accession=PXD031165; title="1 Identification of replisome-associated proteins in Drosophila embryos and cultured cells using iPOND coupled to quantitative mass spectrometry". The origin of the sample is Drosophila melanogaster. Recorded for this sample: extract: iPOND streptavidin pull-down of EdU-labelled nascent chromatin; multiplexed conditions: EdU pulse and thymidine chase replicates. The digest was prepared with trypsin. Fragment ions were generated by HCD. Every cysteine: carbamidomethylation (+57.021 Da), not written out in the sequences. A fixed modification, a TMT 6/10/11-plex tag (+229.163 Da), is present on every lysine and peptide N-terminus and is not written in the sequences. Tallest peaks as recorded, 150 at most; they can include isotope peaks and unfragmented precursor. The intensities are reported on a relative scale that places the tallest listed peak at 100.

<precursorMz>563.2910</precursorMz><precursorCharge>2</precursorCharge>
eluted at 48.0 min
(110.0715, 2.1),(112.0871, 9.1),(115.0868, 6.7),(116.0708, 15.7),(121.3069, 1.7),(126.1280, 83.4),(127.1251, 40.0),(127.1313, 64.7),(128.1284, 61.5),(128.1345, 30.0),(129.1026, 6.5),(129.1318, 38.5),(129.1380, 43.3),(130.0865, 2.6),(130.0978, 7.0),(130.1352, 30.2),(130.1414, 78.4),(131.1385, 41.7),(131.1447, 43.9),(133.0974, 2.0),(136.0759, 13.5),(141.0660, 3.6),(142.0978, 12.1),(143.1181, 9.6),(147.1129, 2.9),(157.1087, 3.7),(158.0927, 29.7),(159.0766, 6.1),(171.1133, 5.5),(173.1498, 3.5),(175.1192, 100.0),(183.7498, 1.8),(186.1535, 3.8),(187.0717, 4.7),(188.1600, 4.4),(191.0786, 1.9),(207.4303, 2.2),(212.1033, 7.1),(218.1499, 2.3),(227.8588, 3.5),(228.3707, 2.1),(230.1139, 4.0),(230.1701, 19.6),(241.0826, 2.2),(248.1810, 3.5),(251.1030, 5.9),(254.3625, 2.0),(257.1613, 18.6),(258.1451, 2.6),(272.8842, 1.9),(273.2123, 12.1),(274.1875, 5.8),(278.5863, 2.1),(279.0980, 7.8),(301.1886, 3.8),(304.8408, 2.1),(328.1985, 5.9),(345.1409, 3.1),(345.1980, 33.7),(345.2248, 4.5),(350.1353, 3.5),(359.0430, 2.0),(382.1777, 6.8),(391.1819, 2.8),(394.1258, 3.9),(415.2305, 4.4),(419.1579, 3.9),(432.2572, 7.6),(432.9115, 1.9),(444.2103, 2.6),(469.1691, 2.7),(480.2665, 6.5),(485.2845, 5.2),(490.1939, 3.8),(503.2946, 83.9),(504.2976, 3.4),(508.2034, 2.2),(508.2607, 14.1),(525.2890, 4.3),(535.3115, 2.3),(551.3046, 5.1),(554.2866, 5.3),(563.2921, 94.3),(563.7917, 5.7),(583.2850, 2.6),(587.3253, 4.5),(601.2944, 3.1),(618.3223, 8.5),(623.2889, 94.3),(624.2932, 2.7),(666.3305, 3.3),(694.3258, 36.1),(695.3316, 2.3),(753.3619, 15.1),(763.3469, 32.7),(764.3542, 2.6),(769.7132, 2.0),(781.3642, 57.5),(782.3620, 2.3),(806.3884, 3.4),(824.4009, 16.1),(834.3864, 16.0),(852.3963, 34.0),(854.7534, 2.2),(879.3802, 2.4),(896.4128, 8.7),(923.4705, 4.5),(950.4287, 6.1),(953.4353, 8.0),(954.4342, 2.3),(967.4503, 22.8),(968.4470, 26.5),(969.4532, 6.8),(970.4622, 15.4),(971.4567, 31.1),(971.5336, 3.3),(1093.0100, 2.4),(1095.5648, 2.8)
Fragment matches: 112.0871 imm. R-NH3; 126.1280 reporter ion; 127.1251 reporter ion; 127.1313 reporter ion; 128.1284 reporter ion; 128.1345 reporter ion; 129.1318 reporter ion; 129.1380 reporter ion; 130.1352 reporter ion; 130.1414 reporter ion; 131.1385 reporter ion; 131.1447 reporter ion; 136.0759 imm. Y; 141.0660 int. AS-H2O; 143.1181 int. AV-CO; 157.1087 y1-H2O; 158.0927 y1-NH3; 159.0766 int. AS; 171.1133 int. AV; 175.1192 y1; 187.0717 int. DA; 212.1033 int. ASA-H2O; 230.1139 int. ASA; 230.1701 tag ion; 251.1030 int. YD-CO; 257.1613 y2-NH3; 258.1451 int. SAV; 274.1875 y2; 279.0980 int. YD; 328.1985 y3-NH3; 345.1409 int. DASA; 345.1980 b1; 345.2248 y3; 350.1353 int. YDA; 415.2305 y4-NH3; 432.2572 y4; 480.2665 a2; 485.2845 y5-H2O; 503.2946 y5; 504.2976 y5 iso1; 508.2607 b2; 554.2866 precursor-H2O++; 563.2921 precursor++; 563.7917 precursor++ iso1; 601.2944 y6-NH3; 618.3223 y6; 623.2889 b3; 624.2932 b3 iso1; 666.3305 a4; 694.3258 b4; 695.3316 b4 iso1; 753.3619 a5; 763.3469 b5-H2O; 764.3542 b5-H2O iso1; 781.3642 b5; 782.3620 b5 iso1; 824.4009 a6; 834.3864 b6-H2O; 852.3963 b6
Peptide matches: {"DYDASAVR": "almost certain"}
Mods: only the fixed ones
Molecular formula: C45[13C]4H77N12[15N]O17
Neutral mass: 1124.567 Da
Order not fixed by the main ion series: none